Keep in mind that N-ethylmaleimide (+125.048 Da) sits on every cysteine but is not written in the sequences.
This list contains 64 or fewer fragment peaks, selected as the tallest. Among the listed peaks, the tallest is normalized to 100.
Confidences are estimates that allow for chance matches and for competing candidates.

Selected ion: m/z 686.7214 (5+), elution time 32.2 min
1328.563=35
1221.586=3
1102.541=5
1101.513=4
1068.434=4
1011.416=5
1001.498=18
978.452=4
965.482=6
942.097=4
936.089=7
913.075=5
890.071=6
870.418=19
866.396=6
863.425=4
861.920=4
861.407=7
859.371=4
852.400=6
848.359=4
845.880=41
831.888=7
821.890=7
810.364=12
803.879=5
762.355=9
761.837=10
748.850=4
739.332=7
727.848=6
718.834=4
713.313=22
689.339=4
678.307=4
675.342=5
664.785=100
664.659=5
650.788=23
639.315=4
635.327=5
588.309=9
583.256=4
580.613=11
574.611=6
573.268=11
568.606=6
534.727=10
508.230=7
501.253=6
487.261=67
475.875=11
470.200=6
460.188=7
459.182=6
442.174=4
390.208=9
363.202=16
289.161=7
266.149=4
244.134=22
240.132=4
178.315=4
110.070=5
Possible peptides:
  SSSAHPGSHYGPYPPPAPSTGASHTPAASSTPTGGR (confident, 99%)
Chemical formula: C147H217N45O51 | Error: -1.9 ppm | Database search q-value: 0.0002 | Observed mass: 3428.571 Da | Order not shown by the fragments: S1-H5, P6-H9, S19-T20, A22-H24, P26-A27, G34-R36
Peak identities: y3 (289.161); y4 (390.208); y5 (487.261); y5(2+) (244.134); y6 (588.309); y7 (675.342); y11 (1001.498); y11(2+) (501.253); y12 (1102.541); y16(2+) (727.848); y18(2+) (821.890); y19(2+) (870.418); y19(3+) (580.613); y27(3+) (861.407); b5 (470.200); b9 (848.359); b10 (1011.416); b11 (1068.434); b11(2+) (534.727); b12(2+) (583.256); b13 (1328.563); b13(2+) (664.785); b14(2+) (713.313); b14(3+) (475.875); b15(2+) (761.837); b15(3+) (508.230); b16(2+) (810.364); b17(2+) (845.880); b21(3+) (678.307); b27(3+) (866.396); b28(3+) (890.071); y13-18 (1221.586); int PAA (240.132); int PPA (266.149); int PPPA (363.202); imm H (110.070)

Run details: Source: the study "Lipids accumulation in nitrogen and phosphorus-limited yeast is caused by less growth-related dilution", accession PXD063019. The study covers Yarrowia lipolytica and Rhodotorula toruloides. Experimental condition: strain: IFO0880; material: cells; method: label-free data-dependent acquisition, Orbitrap Fusion Lumos. The protease used was trypsin. Fragment ions were generated by HCD.